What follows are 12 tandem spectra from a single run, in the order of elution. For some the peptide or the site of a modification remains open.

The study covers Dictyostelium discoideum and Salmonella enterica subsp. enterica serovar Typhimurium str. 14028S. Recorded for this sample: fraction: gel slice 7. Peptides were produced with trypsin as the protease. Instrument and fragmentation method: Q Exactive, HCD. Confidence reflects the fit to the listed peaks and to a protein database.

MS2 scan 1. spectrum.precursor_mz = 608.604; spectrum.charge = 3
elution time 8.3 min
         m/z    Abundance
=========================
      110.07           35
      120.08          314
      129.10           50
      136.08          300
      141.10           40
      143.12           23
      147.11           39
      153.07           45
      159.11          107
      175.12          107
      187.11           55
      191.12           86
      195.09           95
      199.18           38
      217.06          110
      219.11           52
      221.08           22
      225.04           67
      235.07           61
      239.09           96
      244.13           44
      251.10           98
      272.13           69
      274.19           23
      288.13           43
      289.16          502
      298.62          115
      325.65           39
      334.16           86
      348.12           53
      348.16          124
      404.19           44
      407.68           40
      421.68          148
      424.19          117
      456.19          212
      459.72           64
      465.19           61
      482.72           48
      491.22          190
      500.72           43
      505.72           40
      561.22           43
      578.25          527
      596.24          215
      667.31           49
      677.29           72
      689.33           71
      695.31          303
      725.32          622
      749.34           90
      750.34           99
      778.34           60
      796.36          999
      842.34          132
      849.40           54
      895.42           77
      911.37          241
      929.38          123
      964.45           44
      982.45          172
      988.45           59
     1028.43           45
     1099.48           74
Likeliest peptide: GHTQD(cam)VM(ox)SVAFSSDNR (85%); else other (15%)
Theoretical neutral mass: 1822.7904 Da | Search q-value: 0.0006 | Protein match: Small ribosomal subunit protein RACK1 (gpbB, P46800) | Taxon: Dictyostelium discoideum
Identified fragments: 110.07 imm H | 120.08 imm F | 159.11 SV-CO internal | 175.12 y1 | 187.11 SV internal | 191.12 AF-CO internal | 195.09 b2 | 217.06 M(ox)S-H2O internal | 219.11 AF internal | 235.07 M(ox)S internal | 272.13 y2-NH3 | 289.16 y2 | 298.62 b5^2 | 348.16 b6^2 | 404.19 y3 | 421.68 b7^2 | 424.19 b4 | 456.19 b8-H2O^2 | 465.19 b8^2 | 491.22 y4 | 505.72 b9-H2O^2 | 561.22 y5-NH3 | 578.25 y5 | 596.24 b5 | 667.31 a6 | 677.29 b6-H2O | 695.31 b6 | 725.32 y6 | 778.34 y7-H2O | 796.36 y7 | 842.34 b7 | 895.42 y8 | 911.37 b8-H2O | 929.38 b8 | 964.45 y9-H2O | 982.45 y9 | 1099.48 b10

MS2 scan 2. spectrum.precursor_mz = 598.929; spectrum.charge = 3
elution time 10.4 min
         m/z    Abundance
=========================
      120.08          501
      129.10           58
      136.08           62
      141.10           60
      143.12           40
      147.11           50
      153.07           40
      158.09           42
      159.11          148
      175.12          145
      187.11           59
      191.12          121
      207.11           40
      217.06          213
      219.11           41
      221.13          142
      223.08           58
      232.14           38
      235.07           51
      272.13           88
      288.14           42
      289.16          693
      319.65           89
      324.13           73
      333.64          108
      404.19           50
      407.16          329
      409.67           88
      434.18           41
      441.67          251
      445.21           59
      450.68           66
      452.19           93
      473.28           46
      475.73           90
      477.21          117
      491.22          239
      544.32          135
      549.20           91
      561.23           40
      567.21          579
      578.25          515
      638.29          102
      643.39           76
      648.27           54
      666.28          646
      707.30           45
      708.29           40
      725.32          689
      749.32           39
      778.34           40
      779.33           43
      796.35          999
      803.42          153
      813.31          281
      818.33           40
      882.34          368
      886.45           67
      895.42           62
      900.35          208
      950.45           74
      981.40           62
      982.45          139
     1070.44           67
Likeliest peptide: (fo)-GHTQDVM(ox)SVAFSSDNR (90%)
Theoretical neutral mass: 1793.7639 Da | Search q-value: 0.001 | Protein match: Small ribosomal subunit protein RACK1 (gpbB, P46800) | Taxon: Dictyostelium discoideum
Identified fragments: 120.08 imm F | 158.09 y1-NH3 | 159.11 SV-CO internal | 175.12 y1 | 187.11 SV internal | 191.12 AF-CO internal | 217.06 M(ox)S-H2O internal | 219.11 AF internal | 223.08 b2 | 235.07 M(ox)S internal | 272.13 y2-NH3 | 289.16 y2 | 324.13 b3 | 333.64 b6^2 | 404.19 y3 | 407.16 b7^2 | 434.18 b4-H2O | 441.67 b8-H2O^2 | 450.68 b8^2 | 452.19 b4 | 491.22 y4 | 549.20 b5-H2O | 561.23 y5-NH3 | 567.21 b5 | 578.25 y5 | 638.29 a6 | 648.27 b6-H2O | 666.28 b6 | 707.30 y6-H2O | 708.29 y6-NH3 | 725.32 y6 | 749.32 b7-CH4SO | 778.34 y7-H2O | 779.33 y7-NH3 | 796.35 y7 | 813.31 b7 | 882.34 b8-H2O | 895.42 y8 | 900.35 b8 | 981.40 b9-H2O | 982.45 y9 | 1070.44 b10

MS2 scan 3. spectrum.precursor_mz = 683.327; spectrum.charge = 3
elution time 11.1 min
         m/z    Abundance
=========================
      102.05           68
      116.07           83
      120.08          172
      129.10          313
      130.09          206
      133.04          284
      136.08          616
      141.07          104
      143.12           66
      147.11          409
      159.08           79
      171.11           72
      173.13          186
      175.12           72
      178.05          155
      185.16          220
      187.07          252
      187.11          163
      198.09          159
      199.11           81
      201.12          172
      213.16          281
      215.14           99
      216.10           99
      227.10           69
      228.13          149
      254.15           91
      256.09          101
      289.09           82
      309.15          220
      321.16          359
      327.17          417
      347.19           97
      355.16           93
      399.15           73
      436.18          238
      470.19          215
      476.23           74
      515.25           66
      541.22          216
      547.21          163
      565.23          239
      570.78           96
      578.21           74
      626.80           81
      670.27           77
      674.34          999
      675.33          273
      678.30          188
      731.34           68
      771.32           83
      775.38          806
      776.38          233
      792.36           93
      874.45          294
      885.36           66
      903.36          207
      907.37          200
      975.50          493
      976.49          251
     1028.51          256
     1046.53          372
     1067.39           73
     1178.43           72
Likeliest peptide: EGSVDAETNVATVTPTEGE(me)K (85%); else other (15%)
Theoretical neutral mass: 2046.9593 Da | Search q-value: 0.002 | Protein match: Uncharacterized protein DDB_G0288133 (DDB_G0288133, Q54JD4) | Taxon: Dictyostelium discoideum
Identified fragments: 102.05 a1 | 129.10 y1-H2O | 130.09 y1-NH3 | 143.12 VA-CO internal | 147.11 y1 | 159.08 a2 | 171.11 VA internal | 173.13 TV-CO internal | 187.07 b2 | 187.11 SV internal | 198.09 TN-H2O internal | 199.11 TP internal | 201.12 TV internal | 216.10 TN internal | 256.09 b3-H2O | 347.19 y3 | 355.16 b4-H2O | 470.19 b5-H2O | 476.23 y4 | 541.22 b6-H2O | 670.27 b7-H2O | 674.34 y6 | 771.32 b8-H2O | 775.38 y7 | 874.45 y8 | 885.36 b9-H2O | 903.36 b9 | 975.50 y9 | 1028.51 y10-H2O | 1046.53 y10

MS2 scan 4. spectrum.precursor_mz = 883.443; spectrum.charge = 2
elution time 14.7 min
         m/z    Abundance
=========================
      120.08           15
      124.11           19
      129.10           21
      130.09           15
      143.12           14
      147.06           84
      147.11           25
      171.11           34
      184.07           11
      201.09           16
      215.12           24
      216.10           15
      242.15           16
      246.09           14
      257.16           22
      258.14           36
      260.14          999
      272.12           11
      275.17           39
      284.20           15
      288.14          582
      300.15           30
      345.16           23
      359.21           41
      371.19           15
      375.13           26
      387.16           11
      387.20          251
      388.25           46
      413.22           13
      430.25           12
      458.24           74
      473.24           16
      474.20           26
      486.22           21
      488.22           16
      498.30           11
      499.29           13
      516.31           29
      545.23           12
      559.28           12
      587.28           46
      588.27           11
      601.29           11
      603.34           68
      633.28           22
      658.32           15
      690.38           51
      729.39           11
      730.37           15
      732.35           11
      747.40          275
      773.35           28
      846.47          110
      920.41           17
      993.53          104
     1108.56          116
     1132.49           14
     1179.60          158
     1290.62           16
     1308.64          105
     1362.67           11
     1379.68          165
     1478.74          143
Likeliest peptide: (carb)-MIVAEADFVGSSQLQK (85%); else other (15%)
Theoretical neutral mass: 1764.8716 Da | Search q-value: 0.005 | Protein match: Large ribosomal subunit protein uL10 (rplp0, P22685) | Taxon: Dictyostelium discoideum
Identified fragments: 120.08 imm F | 129.10 y1-H2O | 130.09 y1-NH3 | 143.12 VA-CO internal | 147.06 a1 | 147.11 y1 | 171.11 VA internal | 201.09 AE internal | 216.10 SQ internal | 242.15 QL internal | 257.16 y2-H2O | 258.14 y2-NH3 | 260.14 a2 | 272.12 AEA internal | 275.17 y2 | 284.20 IVA internal | 288.14 b2 | 300.15 VAE internal | 359.21 a3 | 371.19 VAEA internal | 387.20 b3 | 388.25 y3 | 430.25 a4 | 458.24 b4 | 498.30 y4-H2O | 499.29 y4-NH3 | 516.31 y4 | 587.28 b5 | 603.34 y5 | 658.32 b6 | 690.38 y6 | 729.39 y7-H2O | 730.37 y7-NH3 | 747.40 y7 | 773.35 b7 | 846.47 y8 | 920.41 b8 | 993.53 y9 | 1108.56 y10 | 1179.60 y11 | 1290.62 y12-H2O | 1308.64 y12 | 1379.68 y13 | 1478.74 y14

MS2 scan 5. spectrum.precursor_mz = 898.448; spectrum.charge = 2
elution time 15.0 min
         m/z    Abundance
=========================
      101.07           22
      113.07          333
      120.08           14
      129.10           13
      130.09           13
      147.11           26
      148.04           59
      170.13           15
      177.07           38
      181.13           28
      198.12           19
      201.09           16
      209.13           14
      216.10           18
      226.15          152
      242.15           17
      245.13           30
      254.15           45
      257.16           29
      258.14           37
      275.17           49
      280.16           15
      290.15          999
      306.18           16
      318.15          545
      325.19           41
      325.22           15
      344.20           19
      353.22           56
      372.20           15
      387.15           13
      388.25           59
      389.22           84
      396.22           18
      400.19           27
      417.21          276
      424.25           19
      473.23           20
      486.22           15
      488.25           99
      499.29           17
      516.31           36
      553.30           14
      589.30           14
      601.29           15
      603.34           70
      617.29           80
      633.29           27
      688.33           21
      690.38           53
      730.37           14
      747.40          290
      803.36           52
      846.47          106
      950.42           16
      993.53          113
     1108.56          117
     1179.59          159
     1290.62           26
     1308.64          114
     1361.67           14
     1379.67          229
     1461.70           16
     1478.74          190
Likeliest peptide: (cam)-M(ox)IVAEADFVGSSQLQK (65%); else other (35%)
Identified fragments: 101.07 imm Q | 120.08 imm F | 129.10 y1-H2O | 130.09 y1-NH3 | 147.11 y1 | 177.07 a1 | 201.09 AE internal | 216.10 SQ internal | 242.15 QL internal | 254.15 b2-CH4SO | 257.16 y2-H2O | 258.14 y2-NH3 | 275.17 y2 | 290.15 a2 | 318.15 b2 | 353.22 b3-CH4SO | 387.15 AEAD internal | 388.25 y3 | 389.22 a3 | 417.21 b3 | 424.25 b4-CH4SO | 488.25 b4 | 499.29 y4-NH3 | 516.31 y4 | 553.30 b5-CH4SO | 589.30 a5 | 603.34 y5 | 617.29 b5 | 688.33 b6 | 690.38 y6 | 730.37 y7-NH3 | 747.40 y7 | 803.36 b7 | 846.47 y8 | 950.42 b8 | 993.53 y9 | 1108.56 y10 | 1179.59 y11 | 1290.62 y12-H2O | 1308.64 y12 | 1361.67 y13-H2O | 1379.67 y13 | 1461.70 y14-NH3 | 1478.74 y14

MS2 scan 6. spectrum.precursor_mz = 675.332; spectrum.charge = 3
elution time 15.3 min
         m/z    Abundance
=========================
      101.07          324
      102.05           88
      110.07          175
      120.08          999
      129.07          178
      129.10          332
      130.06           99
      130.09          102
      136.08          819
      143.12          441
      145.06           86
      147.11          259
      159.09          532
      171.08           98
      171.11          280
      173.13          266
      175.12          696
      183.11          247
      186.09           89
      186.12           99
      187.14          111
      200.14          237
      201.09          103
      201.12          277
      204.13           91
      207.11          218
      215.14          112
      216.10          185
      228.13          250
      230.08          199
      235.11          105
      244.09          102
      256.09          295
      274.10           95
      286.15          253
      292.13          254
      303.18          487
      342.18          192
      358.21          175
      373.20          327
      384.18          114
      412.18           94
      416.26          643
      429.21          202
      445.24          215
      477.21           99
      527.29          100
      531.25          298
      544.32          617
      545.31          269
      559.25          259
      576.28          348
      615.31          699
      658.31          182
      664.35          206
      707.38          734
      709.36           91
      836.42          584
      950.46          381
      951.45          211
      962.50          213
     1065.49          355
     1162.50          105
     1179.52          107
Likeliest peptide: FSGANVVGLNNN(deam)EYQIQR (55%); else FSGANVVGLNN(deam)NEYQIQR (40%)
Protein match: Probable cycloartenol-C-24-methyltransferase 1 (smt1, Q54I98) | Taxon: Dictyostelium discoideum
Identified fragments (first sequence): 101.07 imm Q | 102.05 imm E | 120.08 imm F | 129.07 GA internal | 136.08 imm Y | 143.12 GL-CO internal | 145.06 SG internal | 171.11 GL internal | 175.12 y1 | 186.09 AN internal | 200.14 LN-CO internal | 207.11 a2 | 216.10 SGA internal | 228.13 LN internal | 230.08 NN(deam) internal | 235.11 b2 | 286.15 y2-NH3 | 292.13 b3 | 303.18 y2 | 342.18 LNN internal | 416.26 y3 | 477.21 b5 | 527.29 y4-NH3 | 544.32 y4 | 559.25 b6-NH3 | 576.28 b6 | 658.31 b7-NH3 | 707.38 y5 | 836.42 y6 | 951.45 y7 | 1065.49 y8 | 1162.50 y9-NH3 | 1179.52 y9

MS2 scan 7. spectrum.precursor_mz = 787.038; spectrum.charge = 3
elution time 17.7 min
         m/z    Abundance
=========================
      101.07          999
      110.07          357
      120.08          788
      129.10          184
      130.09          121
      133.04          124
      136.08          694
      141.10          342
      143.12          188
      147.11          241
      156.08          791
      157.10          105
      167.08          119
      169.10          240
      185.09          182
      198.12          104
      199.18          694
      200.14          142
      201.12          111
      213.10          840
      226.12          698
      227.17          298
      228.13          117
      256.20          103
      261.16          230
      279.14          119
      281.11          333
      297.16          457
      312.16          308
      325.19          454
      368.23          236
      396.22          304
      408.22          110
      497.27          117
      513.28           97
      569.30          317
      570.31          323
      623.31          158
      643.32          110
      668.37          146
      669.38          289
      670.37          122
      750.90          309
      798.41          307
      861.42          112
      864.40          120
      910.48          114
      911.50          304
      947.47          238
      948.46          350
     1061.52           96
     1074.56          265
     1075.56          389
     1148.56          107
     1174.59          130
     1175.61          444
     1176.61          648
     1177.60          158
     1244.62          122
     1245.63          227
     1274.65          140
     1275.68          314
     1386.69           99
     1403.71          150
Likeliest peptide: IIYDAGAC(cam)YSPSISEEDLIN(deam)K (35%); else other (65%)
Identified fragments: 129.10 y1-H2O | 130.09 y1-NH3 | 133.04 imm C(cam) | 136.08 imm Y | 147.11 y1 | 199.18 a2 | 227.17 b2 | 623.31 y11^2 | 861.42 y7 | 864.40 b8 | 948.46 y8 | 1061.52 y9 | 1148.56 y10 | 1245.63 y11

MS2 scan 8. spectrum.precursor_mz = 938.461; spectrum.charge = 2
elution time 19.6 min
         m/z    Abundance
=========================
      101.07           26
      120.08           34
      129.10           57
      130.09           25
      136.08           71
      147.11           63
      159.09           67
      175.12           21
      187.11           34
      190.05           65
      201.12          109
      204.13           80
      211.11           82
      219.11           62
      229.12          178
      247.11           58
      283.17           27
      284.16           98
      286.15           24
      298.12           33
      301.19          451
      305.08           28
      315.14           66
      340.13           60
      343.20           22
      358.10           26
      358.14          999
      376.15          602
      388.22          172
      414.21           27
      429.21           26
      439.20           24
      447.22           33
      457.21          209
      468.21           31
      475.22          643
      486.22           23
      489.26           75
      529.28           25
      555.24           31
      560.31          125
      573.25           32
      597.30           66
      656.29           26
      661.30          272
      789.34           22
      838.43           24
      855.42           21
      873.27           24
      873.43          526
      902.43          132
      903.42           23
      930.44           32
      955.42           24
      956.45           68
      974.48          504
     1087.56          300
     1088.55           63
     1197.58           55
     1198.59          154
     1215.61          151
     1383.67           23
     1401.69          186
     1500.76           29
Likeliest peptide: (fo)-TVM(ox)VWQLTPTDATSPGK (80%); else T(fo)VM(ox)VWQLTPTDATSPGK (5%)
Protein match: Small ribosomal subunit protein RACK1 (gpbB, P46800) | Taxon: Dictyostelium discoideum
Identified fragments (first sequence): 101.07 imm Q | 129.10 y1-H2O | 130.09 y1-NH3 | 147.11 y1 | 159.09 imm W | 187.11 y2-NH3 | 201.12 a2 | 204.13 y2 | 211.11 b2-H2O | 219.11 VM(ox)-CO internal | 229.12 b2 | 247.11 VM(ox) internal | 283.17 y3-H2O | 284.16 y3-NH3 | 286.15 VW internal | 301.19 y3 | 315.14 WQ internal | 343.20 QLT internal | 358.14 b3-H2O | 376.15 b3 | 388.22 y4 | 447.22 a4 | 457.21 b4-H2O | 475.22 b4 | 489.26 y5 | 529.28 WQLT internal | 560.31 y6 | 573.25 PTDATS internal | 597.30 b5-CH4SO | 661.30 b5 | 855.42 y9-H2O | 873.43 y9 | 902.43 b7 | 956.45 y10-H2O | 974.48 y10 | 1087.56 y11 | 1198.59 y12-NH3 | 1215.61 y12 | 1401.69 y13 | 1500.76 y14

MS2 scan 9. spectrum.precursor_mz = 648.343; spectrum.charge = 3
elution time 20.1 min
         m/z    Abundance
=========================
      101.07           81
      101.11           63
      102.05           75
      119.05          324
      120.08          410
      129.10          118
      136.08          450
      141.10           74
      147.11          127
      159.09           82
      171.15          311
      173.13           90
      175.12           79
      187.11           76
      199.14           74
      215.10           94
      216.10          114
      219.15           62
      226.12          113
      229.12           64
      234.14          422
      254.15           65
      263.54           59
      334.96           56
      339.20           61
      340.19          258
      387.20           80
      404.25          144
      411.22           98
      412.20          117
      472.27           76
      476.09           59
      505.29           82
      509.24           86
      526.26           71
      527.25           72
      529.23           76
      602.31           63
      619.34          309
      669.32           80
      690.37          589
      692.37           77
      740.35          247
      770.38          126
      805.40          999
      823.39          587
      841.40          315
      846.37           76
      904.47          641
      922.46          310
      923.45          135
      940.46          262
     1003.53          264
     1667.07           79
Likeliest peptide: APIEWE(me)TVVVDANTGISK (75%); else APIE(me)WETVVVDANTGISK (10%); else other (15%)
Protein match: Isocitrate dehydrogenase [NAD] regulatory subunit A, mitochondrial (idhA, Q55BI2) | Taxon: Dictyostelium discoideum
Identified fragments (first sequence): 101.11 imm K | 102.05 imm E | 129.10 y1-H2O | 141.10 a2 | 147.11 y1 | 159.09 imm W | 171.15 VV-CO internal | 187.11 VD-CO internal | 199.14 VV internal | 215.10 VD internal | 216.10 NT internal | 234.14 y2 | 340.19 PIE internal | 404.25 y4 | 411.22 b4 | 505.29 y5 | 526.26 PIEW internal | 602.31 y6-NH3 | 619.34 y6 | 669.32 PIEWE(me) internal | 690.37 y7 | 740.35 b6 | 805.40 y8 | 823.39 b7-H2O | 841.40 b7 | 904.47 y9 | 922.46 b8-H2O | 940.46 b8 | 1003.53 y10

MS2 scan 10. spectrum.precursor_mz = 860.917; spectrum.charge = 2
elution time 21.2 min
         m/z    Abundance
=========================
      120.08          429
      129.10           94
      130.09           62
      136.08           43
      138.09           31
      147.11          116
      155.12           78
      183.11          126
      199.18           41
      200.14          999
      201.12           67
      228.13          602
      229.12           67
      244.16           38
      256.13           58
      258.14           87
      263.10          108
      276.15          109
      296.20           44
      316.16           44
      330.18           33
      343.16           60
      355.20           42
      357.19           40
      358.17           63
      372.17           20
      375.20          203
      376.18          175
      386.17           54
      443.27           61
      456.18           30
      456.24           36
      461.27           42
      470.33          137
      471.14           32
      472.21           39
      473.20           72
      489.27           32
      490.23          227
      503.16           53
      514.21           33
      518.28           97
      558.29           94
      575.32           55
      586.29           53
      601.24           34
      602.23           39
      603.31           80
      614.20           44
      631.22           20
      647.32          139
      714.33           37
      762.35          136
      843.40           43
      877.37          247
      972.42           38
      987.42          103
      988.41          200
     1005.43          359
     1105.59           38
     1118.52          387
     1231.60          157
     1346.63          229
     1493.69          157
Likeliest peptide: NLFDLLQDDEE(me)VEK (85%); else other (15%)
Theoretical neutral mass: 1719.8203 Da | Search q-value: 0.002 | Protein match: Uncharacterized protein DDB_G0288133 (DDB_G0288133, Q54JD4) | Taxon: Dictyostelium discoideum
Identified fragments: 120.08 imm F | 129.10 y1-H2O | 130.09 y1-NH3 | 147.11 y1 | 200.14 a2 | 201.12 DL-CO internal | 228.13 b2 | 229.12 DL internal | 258.14 y2-H2O | 263.10 FD internal | 276.15 y2 | 357.19 b3-H2O | 358.17 b3-NH3 | 372.17 EE(me)V internal | 376.18 LFD internal | 472.21 b4-H2O | 473.20 b4-NH3 | 489.27 LFDL internal | 490.23 b4 | 503.16 DDEE(me) internal | 518.28 y4 | 575.32 a5 | 586.29 b5-NH3 | 603.31 b5 | 647.32 y5 | 762.35 y6 | 877.37 y7 | 987.42 y8-H2O | 988.41 y8-NH3 | 1005.43 y8 | 1118.52 y9 | 1231.60 y10 | 1493.69 y12

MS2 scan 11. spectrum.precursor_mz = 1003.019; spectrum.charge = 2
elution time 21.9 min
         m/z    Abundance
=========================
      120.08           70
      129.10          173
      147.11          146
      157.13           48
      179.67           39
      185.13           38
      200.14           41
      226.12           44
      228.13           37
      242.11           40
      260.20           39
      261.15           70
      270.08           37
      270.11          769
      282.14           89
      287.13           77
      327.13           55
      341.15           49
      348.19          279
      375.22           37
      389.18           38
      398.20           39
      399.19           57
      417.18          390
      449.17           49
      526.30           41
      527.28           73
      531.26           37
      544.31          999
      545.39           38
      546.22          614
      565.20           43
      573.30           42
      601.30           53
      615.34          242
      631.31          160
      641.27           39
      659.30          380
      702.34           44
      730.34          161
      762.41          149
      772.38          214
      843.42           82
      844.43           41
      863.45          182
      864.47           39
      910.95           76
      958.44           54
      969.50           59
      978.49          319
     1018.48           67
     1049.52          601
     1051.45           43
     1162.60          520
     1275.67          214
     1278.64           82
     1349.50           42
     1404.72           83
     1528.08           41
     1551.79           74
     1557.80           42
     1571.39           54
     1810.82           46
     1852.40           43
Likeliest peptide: LAPD(cam)FEILADTFAPVSNK (70%); else other (30%)
Identified fragments: 120.08 imm F | 129.10 y1-H2O | 147.11 y1 | 157.13 a2 | 185.13 b2 | 242.11 PD(cam)-CO internal | 261.15 y2 | 270.11 PD(cam) internal | 341.15 APD(cam) internal | 348.19 y3 | 398.20 PVSN internal | 417.18 PD(cam)F internal | 449.17 D(cam)FE internal | 526.30 y5-H2O | 527.28 y5-NH3 | 544.31 y5 | 546.22 PD(cam)FE internal | 573.30 y11-NH3^2 | 601.30 b5 | 615.34 y6 | 659.30 PD(cam)FEI internal | 702.34 a6 | 730.34 b6 | 762.41 y7 | 772.38 PD(cam)FEIL internal | 843.42 b7 | 863.45 y8 | 910.95 y16^2 | 978.49 y9 | 1049.52 y10 | 1162.60 y11 | 1275.67 y12 | 1404.72 y13 | 1551.79 y14

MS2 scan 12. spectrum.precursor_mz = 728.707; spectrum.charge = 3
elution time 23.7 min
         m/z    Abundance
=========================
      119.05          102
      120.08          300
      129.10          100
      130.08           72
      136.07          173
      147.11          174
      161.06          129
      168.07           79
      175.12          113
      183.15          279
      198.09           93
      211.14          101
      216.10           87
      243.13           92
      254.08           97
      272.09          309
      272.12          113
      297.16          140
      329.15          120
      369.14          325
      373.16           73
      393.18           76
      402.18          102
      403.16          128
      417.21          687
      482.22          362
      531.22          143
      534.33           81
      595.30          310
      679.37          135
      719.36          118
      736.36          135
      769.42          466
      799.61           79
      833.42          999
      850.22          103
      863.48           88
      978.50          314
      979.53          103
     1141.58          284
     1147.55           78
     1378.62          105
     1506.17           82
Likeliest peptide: (fo)-DQPIILQC(cam)LELPGAM(ox)NSLK (40%); else other (60%)
Identified fragments: 129.10 y1-H2O | 130.08 y1-NH3 | 147.11 y1 | 183.15 PI-CO internal | 211.14 PI internal | 243.13 LE internal | 254.08 b2-H2O | 272.09 b2 | 369.14 b3 | 402.18 LQC(cam) internal | 403.16 C(cam)LE internal | 417.21 y8^2 | 482.22 b4 | 531.22 QC(cam)LE internal | 595.30 b5 | 736.36 y7 | 769.42 y8-CH4SO | 833.42 y8